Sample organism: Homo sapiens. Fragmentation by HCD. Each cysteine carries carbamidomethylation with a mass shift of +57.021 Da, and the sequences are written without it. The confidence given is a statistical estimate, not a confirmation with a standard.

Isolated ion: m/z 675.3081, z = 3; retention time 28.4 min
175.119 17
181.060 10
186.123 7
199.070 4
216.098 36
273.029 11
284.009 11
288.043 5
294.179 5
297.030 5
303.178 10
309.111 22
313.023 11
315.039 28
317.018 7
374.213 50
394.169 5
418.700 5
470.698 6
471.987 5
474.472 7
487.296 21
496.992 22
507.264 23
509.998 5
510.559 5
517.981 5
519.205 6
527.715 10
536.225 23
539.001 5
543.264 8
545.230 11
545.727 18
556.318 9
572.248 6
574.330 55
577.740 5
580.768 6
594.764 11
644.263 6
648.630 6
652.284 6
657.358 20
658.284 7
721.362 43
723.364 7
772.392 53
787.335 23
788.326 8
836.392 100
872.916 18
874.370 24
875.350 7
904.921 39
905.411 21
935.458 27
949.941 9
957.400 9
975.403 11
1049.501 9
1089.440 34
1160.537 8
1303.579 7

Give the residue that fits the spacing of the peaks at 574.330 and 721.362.
Observed 147.032, residue mass 147.035, matched to methionine (M) with oxidation.

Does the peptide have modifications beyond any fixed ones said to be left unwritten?
Yes. Mods: oxidation on M13.

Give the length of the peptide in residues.
18 residues in total.

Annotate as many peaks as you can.
y1 = 175.119 | b2-NH3 = 199.070 | b2 = 216.098 | y2 = 303.178 | y3 = 374.213 | b7^2 = 394.169 | y7^2 = 418.700 | y4 = 487.296 | b10-H2O^2 = 536.225 | b5 = 543.264 | b10^2 = 545.230 | y5-H2O = 556.318 | y5 = 574.330 | b11^2 = 594.764 | b12^2 = 652.284 | b6 = 658.284 | y6 = 721.362 | y7-CH4SO = 772.392 | b7 = 787.335 | y7 = 836.392 | y16-CH4SO^2 = 872.916 | b8 = 874.370 | y16^2 = 904.921 | y8 = 935.458 | b9-H2O = 957.400 | b9 = 975.403 | y9 = 1049.501 | b10 = 1089.440

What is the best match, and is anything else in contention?
SQGNRDESTNVDM[+15.9949]SLAQR
Match confidence: almost certain, 99%
Also possible: none

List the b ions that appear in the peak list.
b2, b5, b6, b7, b8, b9, b10, b11 and b12.

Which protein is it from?
Annexin A11 (ANXA11, P50995), residues 342 to 359.

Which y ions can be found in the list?
y1, y2, y3, y4, y5, y6, y7, y8, y9 and y16.